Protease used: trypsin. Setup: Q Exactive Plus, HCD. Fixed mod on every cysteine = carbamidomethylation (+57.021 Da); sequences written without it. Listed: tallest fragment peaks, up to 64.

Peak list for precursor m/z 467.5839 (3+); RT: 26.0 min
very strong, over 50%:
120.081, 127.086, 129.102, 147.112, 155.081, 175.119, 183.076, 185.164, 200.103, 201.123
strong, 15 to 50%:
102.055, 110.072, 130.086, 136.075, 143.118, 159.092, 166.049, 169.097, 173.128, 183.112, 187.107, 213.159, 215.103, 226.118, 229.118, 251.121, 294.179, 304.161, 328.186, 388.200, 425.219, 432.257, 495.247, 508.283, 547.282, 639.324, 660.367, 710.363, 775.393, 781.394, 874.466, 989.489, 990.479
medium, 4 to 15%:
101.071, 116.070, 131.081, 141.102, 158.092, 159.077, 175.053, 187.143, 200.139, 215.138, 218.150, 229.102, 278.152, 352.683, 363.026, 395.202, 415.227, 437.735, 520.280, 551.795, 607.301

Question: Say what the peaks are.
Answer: 101.07 -> Imm-Q; 102.06 -> Imm-E; 158.09 -> y1-NH3; 175.12 -> y1; 183.08 -> b2-NH3; 200.10 -> b2; 304.16 -> y2; 328.19 -> internal VLD; 388.20 -> y6^2; 415.23 -> y3-NH3; 432.26 -> y3; 437.74 -> y7^2; 495.25 -> y8^2; 551.80 -> y9^2; 660.37 -> y5; 775.39 -> y6; 874.47 -> y7; 989.49 -> y8

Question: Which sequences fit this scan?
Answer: AQVLDVDVEKER (confidence 0.99)

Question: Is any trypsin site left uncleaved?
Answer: 1, located after K10.